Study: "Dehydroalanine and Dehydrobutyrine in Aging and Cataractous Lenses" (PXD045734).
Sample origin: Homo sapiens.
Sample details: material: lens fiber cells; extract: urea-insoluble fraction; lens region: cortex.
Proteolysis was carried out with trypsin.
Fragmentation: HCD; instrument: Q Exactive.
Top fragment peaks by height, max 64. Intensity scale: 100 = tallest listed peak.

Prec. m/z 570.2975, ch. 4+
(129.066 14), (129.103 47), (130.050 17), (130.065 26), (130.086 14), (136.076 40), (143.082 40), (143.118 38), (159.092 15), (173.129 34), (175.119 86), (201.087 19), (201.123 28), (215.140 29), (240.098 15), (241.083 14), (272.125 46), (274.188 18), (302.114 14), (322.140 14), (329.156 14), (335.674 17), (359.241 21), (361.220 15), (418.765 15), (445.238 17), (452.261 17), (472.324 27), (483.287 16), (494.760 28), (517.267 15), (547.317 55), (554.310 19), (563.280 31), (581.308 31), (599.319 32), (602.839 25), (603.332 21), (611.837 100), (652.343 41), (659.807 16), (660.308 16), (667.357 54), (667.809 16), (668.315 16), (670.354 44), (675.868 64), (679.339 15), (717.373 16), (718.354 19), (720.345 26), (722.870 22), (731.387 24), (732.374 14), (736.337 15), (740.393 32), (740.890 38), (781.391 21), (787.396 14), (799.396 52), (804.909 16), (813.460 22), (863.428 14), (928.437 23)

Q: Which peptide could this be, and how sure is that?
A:
#1 EIRAEAEQ[Deamidated]QQ[Deamidated]QERAHLLAR (prob. 0.95)

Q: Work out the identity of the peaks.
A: 175.119 y1, 359.241 y3, 472.324 y4, 418.765 y7^2, 483.287 y8^2, 547.317 y9^2, 611.837 y10^2, 675.868 y11^2, 740.393 y12^2, 804.909 y13^2, 599.319 b5, 670.354 b6, 799.396 b7, 928.437 b8, 602.839 y10-18^2, 667.357 y11-17^2, 731.387 y12-18^2, 452.261 b4-18, 581.308 b5-18, 652.343 b6-18, 781.391 b7-18, 215.140 a2, 201.087 AE internal, 272.125 AEA internal, 740.890 y12^2 iso1

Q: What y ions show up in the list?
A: y1, y3, y4, y7, y8, y9, y10, y11, y12 and y13.

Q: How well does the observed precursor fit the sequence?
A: Against the calculated m/z of 570.2938, the error is +6.5 ppm.